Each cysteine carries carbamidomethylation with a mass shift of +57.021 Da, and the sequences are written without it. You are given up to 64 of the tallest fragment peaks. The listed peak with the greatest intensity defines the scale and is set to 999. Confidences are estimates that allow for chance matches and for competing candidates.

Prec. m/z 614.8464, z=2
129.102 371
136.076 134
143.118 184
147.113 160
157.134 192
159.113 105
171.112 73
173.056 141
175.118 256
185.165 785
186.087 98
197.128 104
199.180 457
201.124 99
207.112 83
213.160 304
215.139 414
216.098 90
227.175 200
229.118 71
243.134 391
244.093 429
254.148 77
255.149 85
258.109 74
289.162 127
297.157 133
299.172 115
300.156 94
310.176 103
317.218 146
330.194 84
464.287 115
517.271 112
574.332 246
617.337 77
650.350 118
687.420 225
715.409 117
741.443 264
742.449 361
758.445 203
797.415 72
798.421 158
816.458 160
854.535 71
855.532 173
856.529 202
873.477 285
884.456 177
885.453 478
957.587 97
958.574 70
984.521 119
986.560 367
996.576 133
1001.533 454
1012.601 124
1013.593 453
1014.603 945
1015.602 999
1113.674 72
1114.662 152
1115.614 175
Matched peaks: y1 +R = 175.118, y5 = 574.332, y6 +L = 687.420, y7 +A = 758.445, y8 +D = 873.477, y9 +L = 986.560, y10 +E = 1115.614, b2 +IE = 243.134, a2 = 215.139
Leading candidate: IELDALSAQLR
Match confidence: 0.99
PTMs: none
Chemical formula: C53H93N15O18
Error: -3.3 ppm
Backbone bonds with an ion: 7 of 10
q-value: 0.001
Precursor neutral mass: 1227.678 Da
Order not fixed by the main ion series: S7-L10
Probable co-eluting peptide: ILGQTVVVENR/2 at m/z 614.36, with b2 = 227.175, y2 = 289.162, y4 = 517.271, y6 = 715.409, y7 = 816.458, y9 = 1001.533

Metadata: Sampled organism(s): Cupriavidus metallidurans CH34. Recorded for this sample: medium: Tris-buffered mineral salt medium with sodium gluconate. Protein cleavage by trypsin. For these measurements the instrument was Orbitrap Exploris 480 and fragmentation was done by HCD.